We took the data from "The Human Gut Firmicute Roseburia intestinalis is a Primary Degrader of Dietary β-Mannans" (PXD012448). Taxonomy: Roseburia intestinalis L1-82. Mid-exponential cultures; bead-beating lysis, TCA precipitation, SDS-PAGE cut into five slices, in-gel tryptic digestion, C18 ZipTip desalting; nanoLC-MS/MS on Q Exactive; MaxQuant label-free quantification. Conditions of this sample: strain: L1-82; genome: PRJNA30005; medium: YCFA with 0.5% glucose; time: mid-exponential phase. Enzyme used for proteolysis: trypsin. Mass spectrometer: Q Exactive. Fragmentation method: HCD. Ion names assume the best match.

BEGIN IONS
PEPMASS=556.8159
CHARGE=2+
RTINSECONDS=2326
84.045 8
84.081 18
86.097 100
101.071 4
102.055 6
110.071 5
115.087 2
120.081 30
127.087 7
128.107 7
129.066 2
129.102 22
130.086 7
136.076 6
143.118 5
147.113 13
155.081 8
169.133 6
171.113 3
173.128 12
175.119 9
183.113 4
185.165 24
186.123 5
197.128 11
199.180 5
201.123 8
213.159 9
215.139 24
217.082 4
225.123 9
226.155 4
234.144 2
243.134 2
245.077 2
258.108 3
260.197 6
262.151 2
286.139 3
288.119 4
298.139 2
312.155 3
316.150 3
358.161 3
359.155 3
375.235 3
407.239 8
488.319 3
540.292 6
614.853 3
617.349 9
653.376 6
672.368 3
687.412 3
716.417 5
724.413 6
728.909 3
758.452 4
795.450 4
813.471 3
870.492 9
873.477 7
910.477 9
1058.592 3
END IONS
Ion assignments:
- 147.113: y1 +K
- 260.197: y2 +L
- 617.349: y5 +DEI
- 716.417: y6 +V
- 813.471: y7 +P
- 407.239: y7 2+
- 870.492: y8 +G
- 243.134: b2 +EL
- 129.102: y1-H2O
- 130.086: y1-NH3
- 225.123: b2-H2O
- 102.055: a1
- 215.139: a2
- 312.155: internal PVD
- 358.161: internal DEI
- 84.045: imm(E-H2O)
- 84.081: imm(K-NH3)
- 86.097: imm(L/I)
Plausible peptides:
  ELGPVDEILK [0.99]
Mods: none
Formula: C50H85N11O17
Monoisotopic mass: 1111.6125 Da
Precursor mass error: +4.3 ppm
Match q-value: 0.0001
Protein's organism: Roseburia intestinalis
Observed mass: 1111.617 Da
Order not fixed by the main ion series: E1-L2, D6-I8
Probably co-isolated: VTDAAIAFFR, 2+, precursor 555.80. Ions: y1 175.119, b2 201.123, b3 316.150, y4 540.292, y5 653.376, y6 724.413, y7 795.450, y8 910.477